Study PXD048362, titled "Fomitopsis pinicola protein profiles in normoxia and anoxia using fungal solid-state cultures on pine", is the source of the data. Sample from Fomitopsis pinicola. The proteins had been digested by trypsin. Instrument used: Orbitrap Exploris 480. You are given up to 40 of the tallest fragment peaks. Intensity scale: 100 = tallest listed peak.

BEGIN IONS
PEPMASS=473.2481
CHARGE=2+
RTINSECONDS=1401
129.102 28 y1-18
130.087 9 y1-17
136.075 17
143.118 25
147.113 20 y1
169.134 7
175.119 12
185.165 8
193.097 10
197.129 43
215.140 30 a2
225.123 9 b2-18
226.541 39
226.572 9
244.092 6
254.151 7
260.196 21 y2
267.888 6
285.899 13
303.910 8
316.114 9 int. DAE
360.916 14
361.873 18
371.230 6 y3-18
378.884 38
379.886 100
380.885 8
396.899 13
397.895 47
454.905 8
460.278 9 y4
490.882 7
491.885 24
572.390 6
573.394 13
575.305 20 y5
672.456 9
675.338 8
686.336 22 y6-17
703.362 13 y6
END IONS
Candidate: ELQDAELK
Match confidence: 99%
Alternatives: none close
Theoretical neutral mass: 944.4815 Da
Matched intensity: 27%
Backbone bonds with an ion: 5 of 7
Protein: Peptidase M24 domain-containing protein (FOMPIDRAFT_1023315, S8FTC9)
Position in protein: 358-365
Precursor neutral mass: 944.482 Da
Stretches of unproven order: E1-L2, A5-E6